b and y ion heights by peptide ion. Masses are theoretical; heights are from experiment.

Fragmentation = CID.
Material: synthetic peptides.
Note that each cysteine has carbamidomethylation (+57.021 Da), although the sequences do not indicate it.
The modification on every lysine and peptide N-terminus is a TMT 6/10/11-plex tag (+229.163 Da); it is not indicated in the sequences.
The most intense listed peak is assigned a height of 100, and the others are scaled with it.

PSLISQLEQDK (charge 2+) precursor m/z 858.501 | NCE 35
327.2230 : 2% = b1 / 376.2757 : 94% = y1 / 414.2550 : 19% = b2 / 491.3027 : 10% = y2 / 527.3391 : 44% = b3
538.7929 : 2% = y7(2+) / 619.3613 : 27% = y3 / 640.4232 : 46% = b4 / 695.3930 : 5% = y10(2+) / 727.4551 : 25% = b5
748.4039 : 29% = y4 / 861.4879 : 2% = y5 / 968.5978 : 20% = b7 / 989.5465 : 11% = y6 / 1076.5785 : 70% = y7
1097.6404 : 30% = b8 / 1189.6626 : 33% = y8 / 1225.6990 : 14% = b9 / 1302.7467 : 10% = y9 / 1340.7260 : 100% = b10
1389.7787 : 5% = y10

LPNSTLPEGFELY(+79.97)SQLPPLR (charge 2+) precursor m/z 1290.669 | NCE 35
482.3085 : 37% = y4 / 554.3500 : 9% = b3 / 595.3926 : 6% = y5 / 641.3820 : 8% = b4 / 723.4512 : 3% = y6
742.4297 : 30% = b5 / 750.3683 : 2% = y12(2+) / 810.4832 : 12% = y7 / 814.8896 : 3% = y13(2+) / 855.5137 : 62% = b6
863.4160 : 6% = y14(2+) / 919.9581 : 1% = y15(2+) / 952.5665 : 3% = b7 / 970.4819 : 5% = y16(2+) / 1053.5128 : 18% = y8
1071.0194 : 8% = y18(2+) / 1081.6091 : 40% = b8 / 1119.5458 : 29% = y19(2+) / 1138.6306 : 7% = b9 / 1166.5969 : 31% = y9
1414.7416 : 20% = b11 / 1442.7079 : 9% = y11 / 1499.7294 : 43% = y12 / 1527.8257 : 5% = b12 / 1628.7720 : 8% = y13
1725.8247 : 100% = y14 / 1770.8553 : 4% = b13 / 1838.9088 : 11% = y15 / 1857.8873 : 3% = b14 / 1939.9565 : 5% = y16
1985.9459 : 6% = b15

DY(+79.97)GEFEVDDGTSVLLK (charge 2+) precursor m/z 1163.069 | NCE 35
345.1971 : 5% = b1 / 376.2757 : 25% = y1 / 489.3598 : 18% = y2 / 588.2268 : 6% = b2 / 588.8373 : 3% = y9(2+)
602.4438 : 23% = y3 / 645.2483 : 3% = b3 / 701.5123 : 6% = y4 / 702.8928 : 5% = y11(2+) / 774.2909 : 14% = b4
776.4270 : 2% = y12(2+) / 788.5443 : 9% = y5 / 840.9483 : 4% = y13(2+) / 869.4590 : 3% = y14(2+) / 889.5920 : 4% = y6
921.3593 : 12% = b5 / 946.6135 : 100% = y7 / 990.9739 : 4% = y15(2+) / 1050.4019 : 32% = b6 / 1061.6404 : 49% = y8
1149.4703 : 13% = b7 / 1176.6674 : 13% = y9 / 1264.4972 : 57% = b8 / 1275.7357 : 13% = y10 / 1379.5242 : 84% = b9
1404.7783 : 7% = y11 / 1436.5457 : 4% = b10 / 1537.5933 : 2% = b11 / 1551.8468 : 9% = y12 / 1624.6254 : 1% = b12
1680.8894 : 2% = y13 / 1737.9108 : 2% = y14 / 1836.7778 : 9% = b14 / 1949.8619 : 9% = b15 / 1980.9404 : 4% = y15

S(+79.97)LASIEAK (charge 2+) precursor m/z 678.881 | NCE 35
345.2234 : 5% = y4(2+) / 376.2757 : 94% = y1 / 388.7394 : 4% = y5(2+) / 397.1686 : 34% = b1 / 424.2580 : 2% = y6(2+)
447.3128 : 100% = y2 / 480.8000 : 5% = y7(2+) / 510.2526 : 9% = b2 / 576.3555 : 83% = y3 / 581.2897 : 77% = b3
668.3218 : 25% = b4 / 689.4395 : 53% = y4 / 776.4716 : 92% = y5 / 781.4058 : 10% = b5 / 847.5087 : 70% = y6
910.4484 : 36% = b6 / 960.5927 : 56% = y7 / 981.4855 : 30% = b7

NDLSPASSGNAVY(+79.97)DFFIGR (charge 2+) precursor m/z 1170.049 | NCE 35
344.2131 : 7% = b1 / 345.2245 : 5% = y3 / 459.2401 : 90% = b2 / 492.2929 : 10% = y4 / 572.3242 : 43% = b3
584.2654 : 1% = y9(2+) / 639.3613 : 97% = y5 / 641.2868 : 19% = y10(2+) / 659.3562 : 100% = b4 / 669.7975 : 1% = y11(2+)
754.3882 : 17% = y6 / 756.4089 : 11% = b5 / 756.8296 : 2% = y13(2+) / 792.3481 : 2% = y14(2+) / 827.4460 : 38% = b6
840.8745 : 6% = y15(2+) / 884.3906 : 4% = y16(2+) / 914.4781 : 24% = b7 / 940.9326 : 1% = y17(2+) / 997.4179 : 31% = y7
998.4460 : 13% = y18(2+) / 1001.5101 : 12% = b8 / 1058.5316 : 10% = b9 / 1096.4863 : 19% = y8 / 1172.5745 : 3% = b10
1243.6116 : 19% = b11 / 1281.5664 : 11% = y10 / 1338.5878 : 26% = y11 / 1342.6801 : 31% = b12 / 1425.6199 : 24% = y12
1512.6519 : 31% = y13 / 1583.6890 : 29% = y14 / 1585.7097 : 11% = b13 / 1680.7418 : 84% = y15 / 1700.7366 : 49% = b14
1767.7738 : 20% = y16 / 1847.8051 : 6% = b15 / 1880.8579 : 40% = y17 / 1994.8734 : 10% = b16 / 1995.8848 : 10% = y18

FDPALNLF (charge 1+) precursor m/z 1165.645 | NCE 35
377.2386 : 5% = b1 / 492.2656 : 100% = b2 / 589.3184 : 3% = b3 / 660.3555 : 19% = b4 / 674.3872 : 10% = y6
773.4395 : 30% = b5 / 789.4141 : 2% = y7 / 887.4824 : 58% = b6 / 1000.5665 : 60% = b7

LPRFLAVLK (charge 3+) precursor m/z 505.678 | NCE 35
188.6415 : 3% = y1(2+) / 245.1835 : 2% = y2(2+) / 294.7177 : 1% = y3(2+) / 298.7077 : 51% = b3(2+) / 343.2543 : 37% = b1
372.2419 : 8% = b4(2+) / 376.2757 : 72% = y1 / 428.7840 : 15% = b5(2+) / 440.3070 : 1% = b2 / 460.3125 : 1% = y6(2+)
464.3025 : 20% = b6(2+) / 489.3598 : 100% = y2 / 513.8367 : 28% = b7(2+) / 538.3631 : 1% = y7(2+) / 570.3787 : 19% = b8(2+)
586.8895 : 54% = y8(2+) / 588.4282 : 52% = y3 / 596.4081 : 1% = b3 / 659.4653 : 38% = y4 / 772.5494 : 11% = y5
856.5606 : 3% = b5 / 919.6178 : 13% = y6 / 927.5977 : 5% = b6 / 1026.6661 : 8% = b7 / 1139.7502 : 5% = b8